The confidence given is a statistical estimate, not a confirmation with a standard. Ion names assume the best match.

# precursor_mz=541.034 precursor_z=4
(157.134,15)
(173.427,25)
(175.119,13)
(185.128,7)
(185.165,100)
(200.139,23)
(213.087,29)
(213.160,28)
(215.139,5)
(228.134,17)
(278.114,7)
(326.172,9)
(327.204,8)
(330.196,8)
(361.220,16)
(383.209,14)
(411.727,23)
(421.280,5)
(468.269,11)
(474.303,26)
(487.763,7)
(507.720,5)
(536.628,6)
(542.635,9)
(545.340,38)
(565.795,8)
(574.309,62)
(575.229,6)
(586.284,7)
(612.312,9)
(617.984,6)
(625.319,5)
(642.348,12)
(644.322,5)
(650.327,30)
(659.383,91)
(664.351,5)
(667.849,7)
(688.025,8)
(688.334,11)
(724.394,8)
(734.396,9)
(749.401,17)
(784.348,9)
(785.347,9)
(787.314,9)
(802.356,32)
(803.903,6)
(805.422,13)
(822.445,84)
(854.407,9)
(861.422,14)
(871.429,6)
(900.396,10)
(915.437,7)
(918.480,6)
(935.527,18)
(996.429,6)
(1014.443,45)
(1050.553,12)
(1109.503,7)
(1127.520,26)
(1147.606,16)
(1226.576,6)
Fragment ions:
y1 175.12
y2 361.22
y3 474.30
y4 545.34
y5 659.38
y5^2 330.20
y6 822.45
y6^2 411.73
y7 935.53
y7^2 468.27
y8 1050.55
y9 1147.61
y9^2 574.31
y9^3 383.21
y13^2 803.90
y14^2 861.42
y15^3 612.31
y16^3 650.33
y17^3 688.03
b2 213.16
b3 327.20
b11 1226.58
y5-NH3 642.35
y6-NH3 805.42
y9-NH3^2 565.80
a2 185.17
internal AI-CO 157.13
internal AI 185.13
internal IN-CO 200.14
internal PD 213.09
internal IN 228.13
internal YN 278.11
internal PDI 326.17
Top candidate: VINLDKDSEPDIYNAIK[Carboxymethyl]R
ID confidence: 0.75

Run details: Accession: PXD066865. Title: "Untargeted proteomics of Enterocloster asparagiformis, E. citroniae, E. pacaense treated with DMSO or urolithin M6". Experimental condition: material: cell lysate; treatment: vehicle (DMSO); time: 4 h. Digestion of the proteins employed trypsin. MS/MS acquired on Orbitrap Fusion.